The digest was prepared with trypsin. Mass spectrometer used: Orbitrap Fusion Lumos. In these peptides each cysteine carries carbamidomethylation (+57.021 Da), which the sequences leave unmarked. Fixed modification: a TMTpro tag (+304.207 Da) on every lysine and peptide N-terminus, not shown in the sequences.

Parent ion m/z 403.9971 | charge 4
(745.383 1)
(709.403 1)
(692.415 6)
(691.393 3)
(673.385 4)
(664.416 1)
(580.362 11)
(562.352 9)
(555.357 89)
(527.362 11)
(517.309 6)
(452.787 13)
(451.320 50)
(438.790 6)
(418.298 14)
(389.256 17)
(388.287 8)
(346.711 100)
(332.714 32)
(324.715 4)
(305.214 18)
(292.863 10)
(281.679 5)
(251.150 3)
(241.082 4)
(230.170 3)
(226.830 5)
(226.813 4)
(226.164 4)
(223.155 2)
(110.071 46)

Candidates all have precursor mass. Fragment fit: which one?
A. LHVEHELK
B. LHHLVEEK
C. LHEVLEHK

B

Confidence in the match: 99%
Fragment matches: immonium H at 110.071; internal HL-CO at 223.155; y1²⁺ at 226.164; internal HL at 251.150; y2-H2O²⁺ at 281.679; intact tag at 305.214; b3²⁺ at 346.711; b1 at 418.298; y1 at 451.320; b5²⁺ at 452.787; b6²⁺ at 517.309; a2 at 527.362; b2 at 555.357; y2-H2O at 562.352; y2 at 580.362; a3 at 664.416; y3-H2O at 691.393; b3 at 692.415; y3 at 709.403